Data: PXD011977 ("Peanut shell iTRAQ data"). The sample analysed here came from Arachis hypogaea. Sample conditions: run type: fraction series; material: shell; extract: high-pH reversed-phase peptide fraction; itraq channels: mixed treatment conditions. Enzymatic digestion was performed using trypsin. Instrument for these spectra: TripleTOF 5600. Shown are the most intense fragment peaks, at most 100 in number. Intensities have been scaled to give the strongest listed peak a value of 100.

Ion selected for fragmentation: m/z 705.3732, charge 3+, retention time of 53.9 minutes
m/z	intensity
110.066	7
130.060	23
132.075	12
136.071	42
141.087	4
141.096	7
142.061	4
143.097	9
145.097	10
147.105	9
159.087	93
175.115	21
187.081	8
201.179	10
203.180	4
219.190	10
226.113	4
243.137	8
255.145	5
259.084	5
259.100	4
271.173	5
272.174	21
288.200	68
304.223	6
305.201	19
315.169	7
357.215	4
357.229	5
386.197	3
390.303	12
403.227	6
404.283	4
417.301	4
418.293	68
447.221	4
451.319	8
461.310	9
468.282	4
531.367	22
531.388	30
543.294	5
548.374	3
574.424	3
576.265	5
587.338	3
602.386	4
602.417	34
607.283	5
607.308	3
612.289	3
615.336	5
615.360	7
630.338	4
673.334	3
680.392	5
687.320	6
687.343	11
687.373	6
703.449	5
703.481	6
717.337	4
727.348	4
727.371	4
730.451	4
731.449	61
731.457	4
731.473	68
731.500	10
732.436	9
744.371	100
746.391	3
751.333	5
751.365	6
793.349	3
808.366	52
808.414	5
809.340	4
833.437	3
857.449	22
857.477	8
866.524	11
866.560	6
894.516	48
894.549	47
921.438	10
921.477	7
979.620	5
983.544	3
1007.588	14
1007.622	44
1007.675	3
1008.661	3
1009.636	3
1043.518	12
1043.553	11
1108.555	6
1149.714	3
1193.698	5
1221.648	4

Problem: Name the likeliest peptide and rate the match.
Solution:
1. (itraq8)-IIAEYIWIGGSGM(ox)DIR, probability 0.99

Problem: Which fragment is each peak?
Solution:
- y1, 175.115
- int(GGSG), 259.100
- y2-17, 271.173
- y2, 288.200
- y3-17, 386.197
- a1, 390.303
- y3, 403.227
- b1, 418.293
- b2, 531.388
- a3, 574.424
- b3, 602.417
- y5, 607.283
- b4, 731.457
- y7, 751.333
- y8, 808.366
- a5, 866.524
- b5, 894.516
- y9, 921.438
- b6, 1007.622
- y10-64, 1043.518
- b7, 1193.698

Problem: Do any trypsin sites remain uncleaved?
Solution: No site was missed.

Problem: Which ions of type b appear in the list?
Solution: b1, b2, b3, b4, b5, b6 and b7.

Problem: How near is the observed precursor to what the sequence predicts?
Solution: The calculated m/z equals 705.3801; accordingly, the error equals -9.8 ppm.